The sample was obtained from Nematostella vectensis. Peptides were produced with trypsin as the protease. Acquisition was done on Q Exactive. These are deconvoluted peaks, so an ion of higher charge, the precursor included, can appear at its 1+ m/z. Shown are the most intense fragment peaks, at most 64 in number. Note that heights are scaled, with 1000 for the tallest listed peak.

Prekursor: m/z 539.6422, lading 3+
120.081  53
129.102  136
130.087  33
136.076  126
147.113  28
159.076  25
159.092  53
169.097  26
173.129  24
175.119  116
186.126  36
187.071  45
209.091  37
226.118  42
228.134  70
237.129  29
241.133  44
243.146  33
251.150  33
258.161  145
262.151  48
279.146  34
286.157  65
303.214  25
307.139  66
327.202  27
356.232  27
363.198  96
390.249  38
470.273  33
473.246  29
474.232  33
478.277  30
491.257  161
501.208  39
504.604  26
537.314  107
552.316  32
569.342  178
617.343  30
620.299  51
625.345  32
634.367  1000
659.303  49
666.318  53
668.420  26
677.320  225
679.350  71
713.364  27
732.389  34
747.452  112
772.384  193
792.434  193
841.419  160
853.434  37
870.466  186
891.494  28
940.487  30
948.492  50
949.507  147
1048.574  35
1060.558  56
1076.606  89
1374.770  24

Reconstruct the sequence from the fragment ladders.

Precursor record: m/z 539.6422 | charge 3+ | neutral mass 1615.905 Da.

Reading from the C-terminal end, the y series starts at water plus a proton (19.018):
y1 175.119: +156.101 = R
y2 303.214: +128.095 = K
y3 390.249: +87.035 = S
y4 537.314: +147.065 = F
y5 634.367: +97.053 = P
y6 747.452: +113.085 = L/I
y8 949.507: +202.055 = perhaps D + S (order unknown)
y9 1048.574: +99.067 = V
y(n) 1374.770: +326.196 = a stretch of undetermined residues
Whole peptide (MH+) minus the last y ion: 242.14 = perhaps E + L/I, or K + N (order unknown)

b fragments, read from the N-terminus, starting with one proton (1.007):
b2 243.146: +242.139 = perhaps E + L/I, or K + N (order unknown)
b3 356.232: +113.086 = L/I
b4 470.273: +114.041 = N
b5 569.342: +99.069 = V
b6 668.420: +99.078 = V
b8 870.466: +202.046 = perhaps D + S (order unknown)

Together the steps give [gap 242.139]LNVV[gap 202.046]LPFSKR, with each open stretch written as its mass. L is written for L/I.

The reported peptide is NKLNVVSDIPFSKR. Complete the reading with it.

Gap 242.139 -> NK (242.138)
Gap 202.046 -> SD (202.059)
Its calculated mass is 1615.905 Da, and the precursor gives 1615.905.

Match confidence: 99%
Marked peaks: 120.08 [immonium F] | 175.12 [y1] | 226.12 [b2-NH3] | 228.13 [LN internal] | 243.15 [b2] | 303.21 [y2] | 327.20 [LNV internal] | 356.23 [b3] | 390.25 [y3] | 470.27 [b4] | 537.31 [y4] | 552.32 [b5-NH3] | 569.34 [b5] | 617.34 [y5-NH3] | 634.37 [y5] | 668.42 [b6] | 747.45 [y6] | 853.43 [b8-NH3] | 870.47 [b8] | 949.51 [y8] | 1048.57 [y9] | 1374.77 [y12]